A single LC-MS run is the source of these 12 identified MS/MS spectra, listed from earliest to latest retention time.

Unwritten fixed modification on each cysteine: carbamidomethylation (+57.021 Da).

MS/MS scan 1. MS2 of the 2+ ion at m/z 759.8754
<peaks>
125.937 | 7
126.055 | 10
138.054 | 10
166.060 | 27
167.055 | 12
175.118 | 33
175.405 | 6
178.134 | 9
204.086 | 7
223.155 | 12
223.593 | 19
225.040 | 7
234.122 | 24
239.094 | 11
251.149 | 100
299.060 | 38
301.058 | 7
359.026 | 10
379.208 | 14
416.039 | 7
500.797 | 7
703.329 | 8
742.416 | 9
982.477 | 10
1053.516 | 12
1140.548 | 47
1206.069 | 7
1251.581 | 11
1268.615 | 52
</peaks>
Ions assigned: {"y1": 175.12, "a2": 223.16, "b2": 251.15, "b3": 379.21, "y14(2+)": 703.33, "y10": 982.48, "y11": 1053.52, "y12": 1140.55, "y13-NH3": 1251.58, "y13": 1268.62}
Likeliest peptide: LHQSASSSASSLSTR (high)
Modifications: none
Formula: C60H103N21O25
Protein match: Rho guanine nucleotide exchange factor 11 (Arhgef11, Q68FM7)

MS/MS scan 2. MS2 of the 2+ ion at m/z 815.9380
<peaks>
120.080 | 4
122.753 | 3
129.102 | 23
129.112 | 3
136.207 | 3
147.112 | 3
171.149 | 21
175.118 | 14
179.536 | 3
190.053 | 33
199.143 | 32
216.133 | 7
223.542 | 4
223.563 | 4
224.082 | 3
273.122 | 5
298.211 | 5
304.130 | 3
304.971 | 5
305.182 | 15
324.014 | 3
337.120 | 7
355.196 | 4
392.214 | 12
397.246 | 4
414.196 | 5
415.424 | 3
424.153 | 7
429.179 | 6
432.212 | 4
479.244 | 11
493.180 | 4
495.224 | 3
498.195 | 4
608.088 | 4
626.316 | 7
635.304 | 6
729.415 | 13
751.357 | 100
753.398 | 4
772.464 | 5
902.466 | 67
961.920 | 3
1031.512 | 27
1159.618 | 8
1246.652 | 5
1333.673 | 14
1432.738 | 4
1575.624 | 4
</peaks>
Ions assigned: {"imm. R": 129.11, "a2": 171.15, "y1": 175.12, "b2": 199.14, "b3": 298.21, "int KEP": 355.20, "int SSKE": 432.21, "y6": 635.30, "b7": 729.42, "y9": 902.47, "y10": 1031.51, "y11": 1159.62, "y12": 1246.65, "y13": 1333.67, "y14": 1432.74}
Likeliest peptide: VVVSSKEPAVSANSTR (very high)
Modifications: none
Formula: C68H119N21O25
Protein match: WD repeat and HMG-box DNA-binding protein 1 (Wdhd1, P59328)

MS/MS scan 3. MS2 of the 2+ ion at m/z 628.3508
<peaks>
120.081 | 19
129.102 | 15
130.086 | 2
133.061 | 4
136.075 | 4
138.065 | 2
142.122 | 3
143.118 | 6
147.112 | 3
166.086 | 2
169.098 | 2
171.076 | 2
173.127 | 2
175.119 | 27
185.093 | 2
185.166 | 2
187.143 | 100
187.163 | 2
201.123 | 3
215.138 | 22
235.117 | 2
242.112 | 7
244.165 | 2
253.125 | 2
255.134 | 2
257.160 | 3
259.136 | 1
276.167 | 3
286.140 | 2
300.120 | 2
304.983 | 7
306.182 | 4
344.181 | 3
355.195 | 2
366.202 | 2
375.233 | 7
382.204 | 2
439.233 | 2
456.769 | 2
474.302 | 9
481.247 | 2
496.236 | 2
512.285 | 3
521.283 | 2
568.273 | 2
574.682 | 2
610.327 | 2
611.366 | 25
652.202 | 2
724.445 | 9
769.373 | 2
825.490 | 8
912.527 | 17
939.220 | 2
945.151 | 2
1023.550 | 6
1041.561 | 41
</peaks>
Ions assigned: {"int VT-CO": 173.13, "y1": 175.12, "a2": 187.14, "int VT": 201.12, "b2": 215.14, "y2-NH3": 259.14, "y2": 276.17, "y5(2+)": 306.18, "b3": 344.18, "y3": 375.23, "y8(2+)": 456.77, "y4": 474.30, "y9-H2O(2+)": 512.29, "y9(2+)": 521.28, "y5": 611.37, "y6": 724.45, "y7": 825.49, "y8": 912.53, "y9-H2O": 1023.55, "y9": 1041.56}
Likeliest peptide: TIESTIHVVTR (very high)
Modifications: none
Formula: C54H94N16O18
Protein match: Ubiquitin carboxyl-terminal hydrolase 34 (Usp34, Q6ZQ93)

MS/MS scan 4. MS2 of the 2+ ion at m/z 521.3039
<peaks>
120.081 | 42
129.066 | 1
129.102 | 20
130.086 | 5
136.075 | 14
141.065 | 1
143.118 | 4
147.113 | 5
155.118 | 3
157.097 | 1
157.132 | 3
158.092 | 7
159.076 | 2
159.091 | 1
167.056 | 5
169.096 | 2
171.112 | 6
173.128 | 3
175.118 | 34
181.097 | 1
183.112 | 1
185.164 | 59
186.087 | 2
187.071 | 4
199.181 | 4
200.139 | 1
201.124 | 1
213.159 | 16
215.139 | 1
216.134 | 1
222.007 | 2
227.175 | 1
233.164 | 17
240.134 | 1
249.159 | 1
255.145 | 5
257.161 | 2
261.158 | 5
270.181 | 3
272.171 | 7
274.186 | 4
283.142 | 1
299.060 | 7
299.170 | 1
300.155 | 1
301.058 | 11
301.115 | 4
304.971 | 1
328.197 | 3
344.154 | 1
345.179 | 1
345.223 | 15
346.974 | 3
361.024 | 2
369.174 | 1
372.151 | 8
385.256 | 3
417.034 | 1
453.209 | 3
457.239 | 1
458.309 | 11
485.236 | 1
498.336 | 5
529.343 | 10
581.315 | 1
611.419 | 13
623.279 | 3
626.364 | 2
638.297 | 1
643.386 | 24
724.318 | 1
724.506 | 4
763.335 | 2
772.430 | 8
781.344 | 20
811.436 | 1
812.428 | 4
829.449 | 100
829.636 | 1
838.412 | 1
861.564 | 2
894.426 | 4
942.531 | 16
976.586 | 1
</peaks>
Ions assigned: {"int LG-CO": 143.12, "y1-NH3": 158.09, "int GE-CO": 159.08, "int LG": 171.11, "y1": 175.12, "a2": 185.16, "int NA": 186.09, "int GE": 187.07, "b2": 213.16, "y2-NH3": 257.16, "b3": 270.18, "y2": 274.19, "int NAI": 299.17, "int LGE": 300.16, "int GEN": 301.12, "y3-NH3": 328.20, "y3": 345.22, "int GENA": 372.15, "y4": 458.31, "y5": 529.34, "y6-NH3": 626.36, "y6": 643.39, "y7": 772.43, "y8-H2O": 811.44, "y8-NH3": 812.43, "y8": 829.45, "y9": 942.53}
Likeliest peptide: VLGENAIAVR (very high)
Modifications: none
Formula: C45H80N14O14
Protein match: Nipped-B-like protein (Nipbl, Q6KCD5)

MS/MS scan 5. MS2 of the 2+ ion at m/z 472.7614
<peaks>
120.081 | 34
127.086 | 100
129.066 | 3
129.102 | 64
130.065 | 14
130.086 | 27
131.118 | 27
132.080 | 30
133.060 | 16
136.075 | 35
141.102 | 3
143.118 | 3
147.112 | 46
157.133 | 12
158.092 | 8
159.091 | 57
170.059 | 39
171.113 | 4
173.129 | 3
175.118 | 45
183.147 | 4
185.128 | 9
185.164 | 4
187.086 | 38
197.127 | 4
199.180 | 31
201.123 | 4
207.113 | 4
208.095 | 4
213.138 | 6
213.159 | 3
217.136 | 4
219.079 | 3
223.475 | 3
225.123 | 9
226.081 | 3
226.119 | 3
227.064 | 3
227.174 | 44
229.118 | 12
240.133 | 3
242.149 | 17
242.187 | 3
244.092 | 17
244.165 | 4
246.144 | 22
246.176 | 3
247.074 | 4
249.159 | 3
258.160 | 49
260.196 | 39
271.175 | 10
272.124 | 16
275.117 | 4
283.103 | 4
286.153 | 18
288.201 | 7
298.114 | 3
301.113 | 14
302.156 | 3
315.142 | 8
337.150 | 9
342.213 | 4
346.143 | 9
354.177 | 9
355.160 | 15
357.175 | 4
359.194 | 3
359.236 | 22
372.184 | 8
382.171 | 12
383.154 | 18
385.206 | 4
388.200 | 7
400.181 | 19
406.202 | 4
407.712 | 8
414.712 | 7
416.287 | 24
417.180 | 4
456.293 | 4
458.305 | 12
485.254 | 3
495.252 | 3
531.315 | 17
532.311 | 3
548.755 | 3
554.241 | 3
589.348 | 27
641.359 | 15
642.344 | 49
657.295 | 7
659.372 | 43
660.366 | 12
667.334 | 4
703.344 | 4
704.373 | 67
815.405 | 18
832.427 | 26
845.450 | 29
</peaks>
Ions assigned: {"y1-H2O": 129.10, "y1-NH3": 130.09, "y1": 147.11, "imm. W": 159.09, "y2-H2O": 242.19, "a2": 258.16, "y2": 260.20, "int DGV": 272.12, "b2": 286.15, "int QDG": 301.11, "int DGVL": 385.21, "int QDGV": 400.18, "y7-NH3(2+)": 414.71, "y4": 416.29, "y5": 531.32, "y6-H2O": 641.36, "y6-NH3": 642.34, "y6": 659.37, "y7": 845.45}
Likeliest peptide: VWQDGVLK (very high)
Modifications: none
Formula: C44H69N11O12

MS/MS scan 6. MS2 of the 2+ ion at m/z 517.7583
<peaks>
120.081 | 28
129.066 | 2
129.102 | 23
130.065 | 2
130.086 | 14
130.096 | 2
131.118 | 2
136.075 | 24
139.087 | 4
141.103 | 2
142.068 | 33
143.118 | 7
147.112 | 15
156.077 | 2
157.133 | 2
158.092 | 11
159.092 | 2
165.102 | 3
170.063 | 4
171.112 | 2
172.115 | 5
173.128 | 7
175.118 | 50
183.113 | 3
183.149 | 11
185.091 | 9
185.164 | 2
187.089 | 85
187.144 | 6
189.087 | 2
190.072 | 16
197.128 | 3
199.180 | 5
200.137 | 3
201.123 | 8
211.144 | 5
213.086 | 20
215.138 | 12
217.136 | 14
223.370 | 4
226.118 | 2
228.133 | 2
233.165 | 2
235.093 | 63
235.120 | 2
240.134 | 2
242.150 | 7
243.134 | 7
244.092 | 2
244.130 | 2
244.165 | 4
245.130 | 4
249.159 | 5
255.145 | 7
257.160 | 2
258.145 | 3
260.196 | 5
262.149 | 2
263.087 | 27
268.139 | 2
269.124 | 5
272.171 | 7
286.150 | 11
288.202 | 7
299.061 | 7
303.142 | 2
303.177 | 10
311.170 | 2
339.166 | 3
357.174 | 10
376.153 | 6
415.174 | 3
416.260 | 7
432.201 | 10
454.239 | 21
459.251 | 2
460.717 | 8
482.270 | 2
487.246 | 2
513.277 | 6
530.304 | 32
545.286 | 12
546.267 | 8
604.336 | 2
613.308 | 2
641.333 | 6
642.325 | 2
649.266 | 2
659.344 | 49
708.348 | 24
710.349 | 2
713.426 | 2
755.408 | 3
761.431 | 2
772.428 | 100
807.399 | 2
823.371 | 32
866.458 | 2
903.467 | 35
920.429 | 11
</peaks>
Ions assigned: {"y1-NH3": 158.09, "y1": 175.12, "a2": 235.09, "b2": 263.09, "y2-NH3": 286.15, "y2": 303.18, "int LEN-H2O": 339.17, "int LEN": 357.17, "y3": 416.26, "y4-NH3": 513.28, "y4": 530.30, "y5-H2O": 641.33, "y5-NH3": 642.33, "y5": 659.34, "y6-NH3": 755.41, "y6": 772.43, "y7": 903.47}
Likeliest peptide: MMLENLQR (very high)
Modifications: none
Formula: C42H75N13O13S2
Protein match: UPF2 regulator of nonsense transcripts homolog (yeast) (Upf2, F6Q3G7)

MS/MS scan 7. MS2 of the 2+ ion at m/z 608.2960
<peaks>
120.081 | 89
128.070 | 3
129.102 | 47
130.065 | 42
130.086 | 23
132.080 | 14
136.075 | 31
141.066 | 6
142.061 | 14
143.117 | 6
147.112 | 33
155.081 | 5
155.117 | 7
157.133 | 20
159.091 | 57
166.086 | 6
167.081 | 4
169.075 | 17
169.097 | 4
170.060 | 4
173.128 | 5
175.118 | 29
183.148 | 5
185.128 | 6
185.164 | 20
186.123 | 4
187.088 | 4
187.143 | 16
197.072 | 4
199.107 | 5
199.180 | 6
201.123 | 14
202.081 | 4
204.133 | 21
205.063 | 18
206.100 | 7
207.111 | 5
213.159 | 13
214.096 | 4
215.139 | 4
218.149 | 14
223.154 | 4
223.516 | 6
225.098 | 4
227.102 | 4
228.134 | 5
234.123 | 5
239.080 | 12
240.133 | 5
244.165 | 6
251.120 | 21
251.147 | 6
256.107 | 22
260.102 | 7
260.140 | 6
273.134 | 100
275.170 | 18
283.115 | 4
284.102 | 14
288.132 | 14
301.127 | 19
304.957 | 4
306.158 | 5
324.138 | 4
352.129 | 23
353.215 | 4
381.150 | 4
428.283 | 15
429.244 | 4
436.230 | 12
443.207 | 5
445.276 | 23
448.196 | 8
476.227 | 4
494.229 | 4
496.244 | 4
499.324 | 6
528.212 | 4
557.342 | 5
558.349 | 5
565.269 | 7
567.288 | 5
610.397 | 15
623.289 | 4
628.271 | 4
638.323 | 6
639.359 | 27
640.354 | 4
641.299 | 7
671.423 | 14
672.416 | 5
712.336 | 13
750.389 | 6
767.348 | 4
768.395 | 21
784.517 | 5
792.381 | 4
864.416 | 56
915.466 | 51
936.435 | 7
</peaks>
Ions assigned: {"imm. F": 120.08, "y1-H2O": 129.10, "y1-NH3": 130.09, "y1": 147.11, "imm. W": 159.09, "y2-H2O": 186.12, "y2": 204.13, "a2": 273.13, "y3": 275.17, "b2-H2O": 283.12, "b2-NH3": 284.10, "b2": 301.13, "int EGHG": 381.15, "y5": 445.28, "b3": 448.20, "y7": 639.36, "y8-H2O": 750.39, "y8": 768.40, "y9": 915.47}
Likeliest peptide: NWFEGHGLAGK (very high)
Modifications: none
Formula: C56H78N16O15
Protein match: Protein unc-45 homolog A (Unc45a, Q99KD5)

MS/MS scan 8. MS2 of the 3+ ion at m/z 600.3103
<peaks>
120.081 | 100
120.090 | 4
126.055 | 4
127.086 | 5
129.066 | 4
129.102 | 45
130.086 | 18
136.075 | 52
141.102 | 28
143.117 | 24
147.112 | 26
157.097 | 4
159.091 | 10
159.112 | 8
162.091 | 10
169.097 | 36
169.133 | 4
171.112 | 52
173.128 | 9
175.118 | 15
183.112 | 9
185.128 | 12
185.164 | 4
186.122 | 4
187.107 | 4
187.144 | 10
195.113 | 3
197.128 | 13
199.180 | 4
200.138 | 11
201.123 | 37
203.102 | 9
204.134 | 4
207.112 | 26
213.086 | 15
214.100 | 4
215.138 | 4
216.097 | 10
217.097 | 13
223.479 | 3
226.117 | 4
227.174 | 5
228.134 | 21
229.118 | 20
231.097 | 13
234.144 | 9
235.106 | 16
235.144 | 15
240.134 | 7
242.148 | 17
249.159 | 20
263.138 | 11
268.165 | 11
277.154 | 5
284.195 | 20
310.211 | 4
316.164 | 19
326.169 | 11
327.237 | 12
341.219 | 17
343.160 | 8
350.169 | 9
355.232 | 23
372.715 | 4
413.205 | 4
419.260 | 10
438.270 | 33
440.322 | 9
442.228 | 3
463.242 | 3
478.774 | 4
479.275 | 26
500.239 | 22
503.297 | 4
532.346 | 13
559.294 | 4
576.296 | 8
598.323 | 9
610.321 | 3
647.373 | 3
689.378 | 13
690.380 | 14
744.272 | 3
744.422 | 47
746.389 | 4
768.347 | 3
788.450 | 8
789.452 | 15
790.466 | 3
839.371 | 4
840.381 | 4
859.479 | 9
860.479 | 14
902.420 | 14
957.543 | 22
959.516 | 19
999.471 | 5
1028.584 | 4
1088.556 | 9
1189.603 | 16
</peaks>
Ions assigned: {"imm. F": 120.08, "y1-H2O": 129.10, "y1-NH3": 130.09, "imm. Y": 136.08, "y1": 147.11, "a2": 207.11, "b2-H2O": 217.10, "b2": 235.11, "b3-H2O": 316.16, "int PDL": 326.17, "int SVY": 350.17, "y7(2+)": 372.72, "int PDLS": 413.21, "y4": 419.26, "y5": 532.35, "b5": 610.32, "y6": 647.37, "y7": 744.42, "y9": 959.52, "y10": 1088.56, "y11": 1189.60}
Likeliest peptide: FSVYITESQPDLSGKK (very high)
Modifications: none
Formula: C81H127N19O27
Protein match: Translation initiation factor eIF2B subunit alpha (Eif2b1, Q99LC8)
Likely co-fragmented peptide: VAAPAVLNDISK (2+), giving b2 171.11, y2 234.14, b3 242.15, y5 576.30, y6 689.38, y7 788.45

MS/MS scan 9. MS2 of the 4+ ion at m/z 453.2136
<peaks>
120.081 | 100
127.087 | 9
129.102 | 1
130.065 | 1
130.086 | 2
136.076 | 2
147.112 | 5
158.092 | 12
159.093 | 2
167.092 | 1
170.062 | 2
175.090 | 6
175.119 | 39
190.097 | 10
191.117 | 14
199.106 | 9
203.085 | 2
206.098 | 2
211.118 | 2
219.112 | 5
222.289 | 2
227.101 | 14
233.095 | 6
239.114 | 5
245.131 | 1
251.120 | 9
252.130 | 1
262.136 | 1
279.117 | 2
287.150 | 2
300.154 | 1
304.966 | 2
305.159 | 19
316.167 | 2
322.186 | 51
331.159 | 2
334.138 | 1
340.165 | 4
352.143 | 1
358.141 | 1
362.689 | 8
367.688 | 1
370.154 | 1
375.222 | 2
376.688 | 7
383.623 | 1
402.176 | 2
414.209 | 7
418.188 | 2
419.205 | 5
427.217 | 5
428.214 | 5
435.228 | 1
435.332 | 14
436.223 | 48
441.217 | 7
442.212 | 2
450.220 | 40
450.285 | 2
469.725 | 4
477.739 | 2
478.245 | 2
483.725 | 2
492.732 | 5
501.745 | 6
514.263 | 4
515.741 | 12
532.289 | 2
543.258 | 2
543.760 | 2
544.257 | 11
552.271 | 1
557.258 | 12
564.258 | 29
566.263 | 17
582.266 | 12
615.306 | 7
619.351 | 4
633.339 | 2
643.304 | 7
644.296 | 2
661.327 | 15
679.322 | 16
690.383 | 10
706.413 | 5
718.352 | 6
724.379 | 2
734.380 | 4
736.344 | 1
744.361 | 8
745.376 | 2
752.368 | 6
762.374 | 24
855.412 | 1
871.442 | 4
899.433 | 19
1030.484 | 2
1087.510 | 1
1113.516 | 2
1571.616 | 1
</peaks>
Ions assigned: {"imm. F": 120.08, "y1-NH3": 158.09, "y1": 175.12, "int TP": 199.11, "int TH-CO": 211.12, "int PE": 227.10, "int MT": 233.10, "int TH": 239.11, "int MF-CO": 251.12, "int MF": 279.12, "y2-NH3": 305.16, "y2": 322.19, "y5-H2O(2+)": 331.16, "y5(2+)": 340.17, "int THM-H2O": 352.14, "int PEM": 358.14, "int THM": 370.15, "b3-NH3": 402.18, "b3": 419.21, "b7-H2O(2+)": 441.22, "b7(2+)": 450.22, "int DRLE": 514.26, "b8(2+)": 515.74, "b4": 532.29, "b9-H2O(2+)": 557.26, "y4-H2O": 564.26, "b9(2+)": 566.26, "y4": 582.27, "b5-NH3": 644.30, "b5": 661.33, "y5": 679.32, "a6": 734.38, "b6-H2O": 744.36, "b6": 762.37, "a7": 871.44, "b7": 899.43, "b8": 1030.48, "b9-H2O": 1113.52}
Likeliest peptide: FDRLETHMTPEMFR (very high)
Modifications: none
Formula: C79H120N22O23S2
Protein match: ATP-dependent RNA helicase A (Dhx9, O70133)

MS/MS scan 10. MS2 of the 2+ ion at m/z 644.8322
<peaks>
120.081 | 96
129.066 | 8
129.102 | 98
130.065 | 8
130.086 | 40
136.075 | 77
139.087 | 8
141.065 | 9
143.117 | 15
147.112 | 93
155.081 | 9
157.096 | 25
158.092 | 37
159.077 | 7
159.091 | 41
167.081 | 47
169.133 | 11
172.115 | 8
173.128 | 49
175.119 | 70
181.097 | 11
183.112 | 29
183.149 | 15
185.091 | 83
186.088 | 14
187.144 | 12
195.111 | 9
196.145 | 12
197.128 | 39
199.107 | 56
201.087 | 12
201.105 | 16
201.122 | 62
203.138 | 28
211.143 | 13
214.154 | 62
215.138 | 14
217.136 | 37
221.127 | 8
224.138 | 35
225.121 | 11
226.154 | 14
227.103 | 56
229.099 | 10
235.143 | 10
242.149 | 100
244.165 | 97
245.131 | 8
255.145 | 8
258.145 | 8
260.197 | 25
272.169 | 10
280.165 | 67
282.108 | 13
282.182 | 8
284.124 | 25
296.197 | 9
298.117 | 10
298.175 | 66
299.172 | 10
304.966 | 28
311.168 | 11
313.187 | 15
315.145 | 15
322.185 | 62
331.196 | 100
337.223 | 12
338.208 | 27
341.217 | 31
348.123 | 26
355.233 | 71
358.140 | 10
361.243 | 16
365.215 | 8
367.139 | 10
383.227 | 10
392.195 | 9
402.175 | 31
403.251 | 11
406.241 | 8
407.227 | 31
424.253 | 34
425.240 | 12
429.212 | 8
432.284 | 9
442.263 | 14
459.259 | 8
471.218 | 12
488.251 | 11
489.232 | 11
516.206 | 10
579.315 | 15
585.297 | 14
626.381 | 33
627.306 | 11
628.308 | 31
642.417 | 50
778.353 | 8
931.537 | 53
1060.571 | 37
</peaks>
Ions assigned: {"y1-H2O": 129.10, "y1-NH3": 130.09, "y1": 147.11, "a2": 201.11, "b2": 229.10, "y2": 260.20, "b3": 358.14, "y3": 361.24, "y4": 432.28, "y11(2+)": 579.32, "y6": 642.42, "y9": 931.54, "y10": 1060.57}
Likeliest peptide: MPEGMTPLATLK (high)
Modifications: none
Formula: C56H97N13O17S2
Protein match: Rhophilin-2 (Rhpn2, Q8BWR8)

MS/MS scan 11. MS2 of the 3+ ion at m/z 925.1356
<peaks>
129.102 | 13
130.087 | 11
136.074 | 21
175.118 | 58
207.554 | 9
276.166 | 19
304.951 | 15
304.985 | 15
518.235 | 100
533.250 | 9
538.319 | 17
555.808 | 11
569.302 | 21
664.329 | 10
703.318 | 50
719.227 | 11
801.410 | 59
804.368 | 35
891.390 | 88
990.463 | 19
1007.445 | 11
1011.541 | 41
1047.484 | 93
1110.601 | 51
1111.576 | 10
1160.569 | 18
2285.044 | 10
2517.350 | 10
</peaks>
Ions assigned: {"y1": 175.12, "y4": 518.24, "int PLVLD": 538.32, "b11(2+)": 555.81, "y6": 703.32, "b8": 801.41, "y7": 804.37, "y8": 891.39, "y9": 990.46, "b10": 1011.54, "y10": 1047.48, "b11": 1110.60, "y11": 1160.57}
Likeliest peptide: KASVDQTAPLVLDSTSLGVSTGQPMDR (high)
Modifications: none
Formula: C116H197N33O43S
Protein match: Isoform 2 of GATOR1 complex protein DEPDC5 (Depdc5, P61460-2)

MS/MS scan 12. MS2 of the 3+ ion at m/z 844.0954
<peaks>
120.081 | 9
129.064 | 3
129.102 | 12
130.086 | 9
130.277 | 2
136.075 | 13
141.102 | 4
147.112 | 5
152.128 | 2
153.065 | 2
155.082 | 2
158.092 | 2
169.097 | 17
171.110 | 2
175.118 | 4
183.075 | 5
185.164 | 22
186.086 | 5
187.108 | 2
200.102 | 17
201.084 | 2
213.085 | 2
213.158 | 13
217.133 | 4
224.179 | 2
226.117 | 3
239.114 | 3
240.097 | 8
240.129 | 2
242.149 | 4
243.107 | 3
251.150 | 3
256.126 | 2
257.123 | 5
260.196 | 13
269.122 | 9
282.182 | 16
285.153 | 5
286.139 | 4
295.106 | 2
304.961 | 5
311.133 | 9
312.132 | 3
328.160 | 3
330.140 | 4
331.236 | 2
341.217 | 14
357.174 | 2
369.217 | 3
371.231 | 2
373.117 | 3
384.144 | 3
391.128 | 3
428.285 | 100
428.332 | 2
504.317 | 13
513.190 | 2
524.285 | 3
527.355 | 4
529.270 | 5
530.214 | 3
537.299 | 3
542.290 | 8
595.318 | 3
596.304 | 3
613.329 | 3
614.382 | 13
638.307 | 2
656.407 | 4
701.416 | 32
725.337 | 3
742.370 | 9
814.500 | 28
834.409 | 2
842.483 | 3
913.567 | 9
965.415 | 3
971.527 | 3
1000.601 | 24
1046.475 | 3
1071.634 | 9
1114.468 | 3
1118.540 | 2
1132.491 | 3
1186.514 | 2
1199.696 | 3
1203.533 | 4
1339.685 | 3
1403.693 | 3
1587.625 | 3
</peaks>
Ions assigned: {"y1-H2O": 129.10, "y1-NH3": 130.09, "int PA-CO": 141.10, "y1": 147.11, "int PA": 169.10, "a2": 185.16, "int SV": 187.11, "int AQ": 200.10, "b2": 213.16, "int IQ": 242.15, "int QN": 243.11, "int QQ": 257.12, "y2": 260.20, "int PAL": 282.18, "int QNS-H2O": 312.13, "int AQQ": 328.16, "int QNS": 330.14, "y3": 331.24, "b3": 341.22, "int ECT-H2O": 373.12, "int ECT": 391.13, "y4": 428.29, "b5-H2O": 524.29, "y5": 527.36, "b5": 542.29, "b6-H2O": 595.32, "b6-NH3": 596.30, "b6": 613.33, "y6": 614.38, "y7": 701.42, "b7-NH3": 725.34, "b7": 742.37, "y8": 814.50, "y9": 913.57, "y10": 1000.60, "y11": 1071.63, "b10": 1132.49, "y12": 1199.70, "b11": 1203.53}
Likeliest peptide: VIQNSAECTEAQQASVLSSVPALK (very high)
Modifications: only the fixed ones
Formula: C106H180N30O39S
Protein match: Multiple ankyrin repeats single KH domain binding protein 3 (Maskbp3, F6RUI8)

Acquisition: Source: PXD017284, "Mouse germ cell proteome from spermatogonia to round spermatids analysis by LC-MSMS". This one is from Mus musculus. Conditions of this sample: material: male germ cells; fraction: fraction 3. Digested with trypsin. Fragmentation: HCD; instrument: Q Exactive HF.